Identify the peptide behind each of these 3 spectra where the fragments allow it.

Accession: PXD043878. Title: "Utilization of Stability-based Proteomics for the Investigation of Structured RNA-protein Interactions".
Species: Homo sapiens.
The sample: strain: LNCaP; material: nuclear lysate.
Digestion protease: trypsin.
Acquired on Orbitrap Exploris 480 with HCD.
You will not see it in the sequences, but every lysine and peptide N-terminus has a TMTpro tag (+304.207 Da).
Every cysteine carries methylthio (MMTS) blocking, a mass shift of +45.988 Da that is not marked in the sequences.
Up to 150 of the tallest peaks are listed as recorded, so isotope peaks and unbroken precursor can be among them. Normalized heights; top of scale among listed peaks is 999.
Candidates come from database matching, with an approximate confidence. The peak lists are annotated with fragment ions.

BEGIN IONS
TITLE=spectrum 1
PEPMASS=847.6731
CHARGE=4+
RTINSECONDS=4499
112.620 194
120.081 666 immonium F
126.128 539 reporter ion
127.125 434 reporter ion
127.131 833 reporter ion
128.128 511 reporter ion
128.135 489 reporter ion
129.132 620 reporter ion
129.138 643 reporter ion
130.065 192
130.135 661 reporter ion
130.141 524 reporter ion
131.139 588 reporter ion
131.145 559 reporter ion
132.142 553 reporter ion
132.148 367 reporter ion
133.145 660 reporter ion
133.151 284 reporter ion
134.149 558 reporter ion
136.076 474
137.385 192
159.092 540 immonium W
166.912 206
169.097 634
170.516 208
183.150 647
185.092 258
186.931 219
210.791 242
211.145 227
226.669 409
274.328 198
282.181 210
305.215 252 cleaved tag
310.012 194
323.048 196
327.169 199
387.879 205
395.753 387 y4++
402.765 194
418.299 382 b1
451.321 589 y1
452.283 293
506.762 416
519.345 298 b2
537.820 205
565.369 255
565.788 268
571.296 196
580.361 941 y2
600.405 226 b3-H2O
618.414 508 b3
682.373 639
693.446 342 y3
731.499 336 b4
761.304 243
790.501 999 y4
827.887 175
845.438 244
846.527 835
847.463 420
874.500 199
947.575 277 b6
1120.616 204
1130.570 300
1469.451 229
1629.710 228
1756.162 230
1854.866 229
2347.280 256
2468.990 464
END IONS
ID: LTVIDTPGFGDQINNENCWEPIEK as its M+1 isotope - 75%
Neutral mass: 3386.663 Da (M+1 peak)

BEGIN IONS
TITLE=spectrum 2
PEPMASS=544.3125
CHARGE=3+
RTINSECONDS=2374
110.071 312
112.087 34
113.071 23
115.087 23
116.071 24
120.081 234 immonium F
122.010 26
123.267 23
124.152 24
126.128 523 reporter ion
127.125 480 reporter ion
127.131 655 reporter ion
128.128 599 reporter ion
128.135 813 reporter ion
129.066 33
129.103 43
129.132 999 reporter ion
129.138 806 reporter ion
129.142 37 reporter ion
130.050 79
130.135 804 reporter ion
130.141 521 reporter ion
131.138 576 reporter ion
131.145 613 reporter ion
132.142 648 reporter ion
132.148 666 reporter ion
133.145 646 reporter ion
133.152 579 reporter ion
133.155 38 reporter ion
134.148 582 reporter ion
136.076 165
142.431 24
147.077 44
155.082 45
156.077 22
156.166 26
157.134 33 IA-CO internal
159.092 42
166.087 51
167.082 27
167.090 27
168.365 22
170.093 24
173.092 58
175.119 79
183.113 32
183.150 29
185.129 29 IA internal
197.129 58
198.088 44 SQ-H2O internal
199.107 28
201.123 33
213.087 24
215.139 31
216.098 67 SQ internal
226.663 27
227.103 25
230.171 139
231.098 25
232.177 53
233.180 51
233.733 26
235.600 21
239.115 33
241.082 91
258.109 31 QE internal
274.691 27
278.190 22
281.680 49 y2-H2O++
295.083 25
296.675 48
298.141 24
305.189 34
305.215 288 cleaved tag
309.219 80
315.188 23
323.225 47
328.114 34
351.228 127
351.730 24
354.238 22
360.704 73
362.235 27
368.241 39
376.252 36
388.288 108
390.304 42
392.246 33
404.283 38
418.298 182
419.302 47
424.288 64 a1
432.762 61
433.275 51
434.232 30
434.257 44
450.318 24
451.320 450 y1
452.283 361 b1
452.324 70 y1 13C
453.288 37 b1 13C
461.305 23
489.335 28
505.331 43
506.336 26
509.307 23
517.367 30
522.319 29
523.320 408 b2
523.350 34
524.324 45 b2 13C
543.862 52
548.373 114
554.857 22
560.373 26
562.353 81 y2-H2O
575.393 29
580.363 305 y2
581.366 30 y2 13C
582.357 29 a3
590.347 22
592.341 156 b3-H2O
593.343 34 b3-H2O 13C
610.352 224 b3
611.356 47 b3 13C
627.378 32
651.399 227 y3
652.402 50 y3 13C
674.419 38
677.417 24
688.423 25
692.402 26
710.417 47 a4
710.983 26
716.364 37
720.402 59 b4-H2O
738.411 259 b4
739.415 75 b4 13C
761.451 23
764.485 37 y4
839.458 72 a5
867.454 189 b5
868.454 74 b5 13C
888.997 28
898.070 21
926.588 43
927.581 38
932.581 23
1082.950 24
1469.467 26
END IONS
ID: FASQEIAEK - 50%; or FASQELAEK - 50%
Leucine and isoleucine cannot be told apart here.
Neutral mass: 1629.916 Da

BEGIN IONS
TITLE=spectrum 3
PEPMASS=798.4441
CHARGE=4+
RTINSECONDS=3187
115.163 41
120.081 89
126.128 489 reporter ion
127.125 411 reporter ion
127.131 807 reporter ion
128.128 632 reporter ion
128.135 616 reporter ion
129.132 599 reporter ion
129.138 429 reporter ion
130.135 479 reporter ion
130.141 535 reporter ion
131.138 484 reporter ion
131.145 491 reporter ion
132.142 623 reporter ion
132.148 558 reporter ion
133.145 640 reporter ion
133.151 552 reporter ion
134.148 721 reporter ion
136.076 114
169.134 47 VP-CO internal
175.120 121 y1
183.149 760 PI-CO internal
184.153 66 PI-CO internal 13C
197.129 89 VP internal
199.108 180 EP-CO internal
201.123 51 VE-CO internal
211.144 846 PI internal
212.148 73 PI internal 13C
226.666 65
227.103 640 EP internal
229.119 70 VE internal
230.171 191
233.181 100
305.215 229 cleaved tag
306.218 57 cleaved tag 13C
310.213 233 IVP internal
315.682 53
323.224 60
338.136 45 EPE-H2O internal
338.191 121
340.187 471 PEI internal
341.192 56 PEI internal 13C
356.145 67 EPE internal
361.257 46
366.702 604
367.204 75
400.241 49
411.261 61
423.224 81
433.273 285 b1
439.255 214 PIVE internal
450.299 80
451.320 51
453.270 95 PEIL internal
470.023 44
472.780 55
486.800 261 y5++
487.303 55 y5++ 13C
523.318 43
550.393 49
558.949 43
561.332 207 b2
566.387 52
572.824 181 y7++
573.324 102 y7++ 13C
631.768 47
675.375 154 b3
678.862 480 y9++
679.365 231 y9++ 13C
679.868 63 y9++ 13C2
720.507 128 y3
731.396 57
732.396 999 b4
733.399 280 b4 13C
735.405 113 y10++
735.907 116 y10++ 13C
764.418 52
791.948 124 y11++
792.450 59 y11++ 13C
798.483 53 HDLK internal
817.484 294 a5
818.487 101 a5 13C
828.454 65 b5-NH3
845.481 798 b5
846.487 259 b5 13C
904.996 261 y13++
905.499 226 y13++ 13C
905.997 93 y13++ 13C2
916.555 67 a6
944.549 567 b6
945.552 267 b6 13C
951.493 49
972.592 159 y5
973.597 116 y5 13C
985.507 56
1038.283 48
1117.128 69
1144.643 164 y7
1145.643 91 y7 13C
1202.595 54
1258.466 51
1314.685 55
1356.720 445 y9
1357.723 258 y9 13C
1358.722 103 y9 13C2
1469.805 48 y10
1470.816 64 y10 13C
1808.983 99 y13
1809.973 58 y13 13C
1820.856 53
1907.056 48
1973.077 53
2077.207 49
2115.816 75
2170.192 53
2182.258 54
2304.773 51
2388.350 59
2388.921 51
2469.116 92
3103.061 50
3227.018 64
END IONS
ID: QQNGIVPIVEPEILPDGDHDLKR - 99%
Neutral mass: 3189.747 Da | Cleavage: one end was not made by the enzyme